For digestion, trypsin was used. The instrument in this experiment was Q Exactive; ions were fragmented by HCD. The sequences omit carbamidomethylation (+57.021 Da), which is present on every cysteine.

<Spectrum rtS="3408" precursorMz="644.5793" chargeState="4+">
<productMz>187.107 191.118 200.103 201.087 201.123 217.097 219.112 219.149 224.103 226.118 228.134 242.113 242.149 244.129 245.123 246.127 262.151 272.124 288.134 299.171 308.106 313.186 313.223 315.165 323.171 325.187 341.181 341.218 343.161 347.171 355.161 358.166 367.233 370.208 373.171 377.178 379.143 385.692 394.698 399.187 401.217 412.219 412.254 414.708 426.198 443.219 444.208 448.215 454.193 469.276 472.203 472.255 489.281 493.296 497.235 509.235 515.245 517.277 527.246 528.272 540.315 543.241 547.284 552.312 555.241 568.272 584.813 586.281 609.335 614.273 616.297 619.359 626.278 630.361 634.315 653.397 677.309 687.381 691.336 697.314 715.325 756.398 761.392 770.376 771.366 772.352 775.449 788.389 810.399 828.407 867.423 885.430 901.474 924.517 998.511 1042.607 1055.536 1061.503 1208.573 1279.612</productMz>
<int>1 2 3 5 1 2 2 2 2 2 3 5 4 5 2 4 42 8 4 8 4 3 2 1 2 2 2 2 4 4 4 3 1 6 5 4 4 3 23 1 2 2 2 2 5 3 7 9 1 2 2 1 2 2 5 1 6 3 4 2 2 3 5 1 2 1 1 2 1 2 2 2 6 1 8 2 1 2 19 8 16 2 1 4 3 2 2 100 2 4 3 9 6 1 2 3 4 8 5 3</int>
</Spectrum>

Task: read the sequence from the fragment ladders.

The precursor ion (m/z 644.5793, charge 4+) has a neutral mass of 2574.288 Da.

y ions read from the C-terminal end; the starting point is water plus a proton (19.018):
y2 262.151: +243.133 = possibly D + K, or R + S (order not shown)
y3 377.178: +115.027 = D
y4 448.215: +71.037 = A
y5 547.284: +99.069 = V
y6 634.315: +87.031 = S
y7 691.336: +57.021 = G
y8 788.389: +97.053 = P
y9 901.474: +113.085 = L/I
y10 1061.503: +160.029 = C(+57.02)
y11 1208.573: +147.070 = F
y12 1279.612: +71.039 = A
End of the y ladder to MH+: 1295.68 = a gap, left open

The b-ion series, read from the N-terminus, with a start of 1.007 (one proton):
b? 244.129: +243.122 = possibly D + K, or R + S (order not shown)
b? 373.171: +129.042 = E
b? 444.208: +71.037 = A
b? 515.245: +71.037 = A
b? 715.325: +200.080 = possibly A + E (order not shown)
b? 828.407: +113.082 = L/I
b? 885.430: +57.023 = G
b? 998.511: +113.081 = L/I
b? 1055.536: +57.025 = G

Across the two ladders, b 1055.536 to the complement of y 1279.612: 241.15 = possibly L/I + Q (order not shown)

Reading, N- to C-terminus: {243.122}EAA{200.080}LGLG{241.15}AFCLPGSVAD{243.133} (unresolved stretches are given as masses). Each L may be isoleucine.

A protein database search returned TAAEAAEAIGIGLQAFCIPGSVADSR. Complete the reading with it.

TAA accounts for the 243.122 gap (calc. 243.122).
EA accounts for the 200.080 gap (calc. 200.080).
LQ accounts for the 241.15 gap (calc. 241.143).
SR accounts for the 243.133 gap (calc. 243.133).
Its calculated mass is 2574.275 Da, and the precursor gives 2574.288.

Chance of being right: 99%
Fragment matches: 788.389 -> y8 | 262.151 -> y2 | 394.698 -> y8 2+ | 691.336 -> y7 | 715.325 -> b8 | 885.430 -> b10 | 448.215 -> y4 | 1061.503 -> y10 | 634.315 -> y6 | 697.314 -> b8-H2O | 299.171 -> int. GLQ | 272.124 -> int. AAE | 444.208 -> b5 | 626.278 -> b7-H2O | 515.245 -> b6 | 370.208 -> int. GLQA | 901.474 -> y9 | 426.198 -> b5-H2O | 201.087 -> int. AE | 547.284 -> y5 | 373.171 -> b4 | 244.129 -> b3 | 497.235 -> b6-H2O | 242.113 -> int. PGS | 1208.573 -> y11 | 770.376 -> y8-H2O | 379.143 -> int. AFC | 343.161 -> int. AAEA | 527.246 -> int. PGSVAD | 347.171 -> int. QAF | 308.106 -> int. FC | 242.149 -> int. LQ | 828.407 -> b9 | 1055.536 -> b12 | 377.178 -> y3 | 355.161 -> b4-H2O | 313.186 -> int. LQA | 867.423 -> b10-H2O | 771.366 -> y8-NH3 | 228.134 -> int. GIG | 1279.612 -> y12 | 385.692 -> y8-H2O 2+ | 200.103 -> int. QA | 224.103 -> int. PGS-H2O | 341.218 -> int. IGIG | 341.181 -> int. PGSV | 226.118 -> b3-H2O | 998.511 -> b11 | 245.123 -> y2-NH3 | 191.118 -> int. AF-CO | 810.399 -> b9-H2O | 219.112 -> int. AF | 412.254 -> int. IGLQ | 412.219 -> int. PGSVA | 315.165 -> int. GSVA | 187.107 -> int. SV